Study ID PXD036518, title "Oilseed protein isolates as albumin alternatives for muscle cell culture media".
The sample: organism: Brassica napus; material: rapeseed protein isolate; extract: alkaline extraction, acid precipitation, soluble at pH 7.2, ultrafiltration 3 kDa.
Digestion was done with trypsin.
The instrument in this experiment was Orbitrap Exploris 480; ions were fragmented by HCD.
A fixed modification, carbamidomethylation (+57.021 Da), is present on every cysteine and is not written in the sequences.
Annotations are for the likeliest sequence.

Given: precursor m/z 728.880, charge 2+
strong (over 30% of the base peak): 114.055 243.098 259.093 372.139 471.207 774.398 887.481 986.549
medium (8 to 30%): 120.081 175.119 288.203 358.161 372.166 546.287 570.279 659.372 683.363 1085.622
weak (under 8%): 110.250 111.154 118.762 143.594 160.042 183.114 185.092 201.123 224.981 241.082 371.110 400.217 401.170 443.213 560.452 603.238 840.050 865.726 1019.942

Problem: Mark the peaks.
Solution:
| m/z | ion |
|---|---|
| 175.119 | y1 +R |
| 288.203 | y2 +L |
| 546.287 | y4 +EE |
| 659.372 | y5 +L |
| 774.398 | y6 +D |
| 887.481 | y7 +L |
| 986.549 | y8 +V |
| 1085.622 | y9 +V |
| 114.055 | b1 +(ac)-A |
| 243.098 | b2 +E |
| 372.139 | b3 +E |
| 471.207 | b4 +V |
| 570.279 | b5 +V |
| 683.363 | b6 +L |
| 400.217 | y3-NH3 |
| 443.213 | a4 |
| 241.082 | int(EE-H2O) |
| 259.093 | int(EE) |
| 358.161 | int(EEV) |

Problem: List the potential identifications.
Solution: (ac)-AEEVVLDLEELR [99%]